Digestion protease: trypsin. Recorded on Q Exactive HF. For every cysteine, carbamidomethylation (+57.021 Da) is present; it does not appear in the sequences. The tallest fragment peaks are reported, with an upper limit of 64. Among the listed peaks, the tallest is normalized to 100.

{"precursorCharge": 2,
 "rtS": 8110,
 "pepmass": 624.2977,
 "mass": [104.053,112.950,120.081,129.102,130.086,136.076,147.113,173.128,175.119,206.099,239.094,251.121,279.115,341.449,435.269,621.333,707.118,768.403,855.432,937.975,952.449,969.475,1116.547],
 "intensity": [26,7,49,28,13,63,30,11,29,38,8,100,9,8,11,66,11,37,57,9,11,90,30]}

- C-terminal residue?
  R, arginine.

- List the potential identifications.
  MFNSFGELFR, firm

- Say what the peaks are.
  104.053 (M immonium), 120.081 (F immonium), 175.119 (y1), 251.121 (a2), 279.115 (b2), 435.269 (y3), 621.333 (y5), 768.403 (y6), 855.432 (y7), 952.449 (y8-NH3), 969.475 (y8), 1116.547 (y9)

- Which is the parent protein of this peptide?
  Chorismate synthase (aroC, B9L7C8, Nautilia profundicola), residues 1 to 10.

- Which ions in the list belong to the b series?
  b2.

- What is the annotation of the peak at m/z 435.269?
  Peak at m/z 435.269, assigned y3: the last 3 residues (LFR), charge 1+.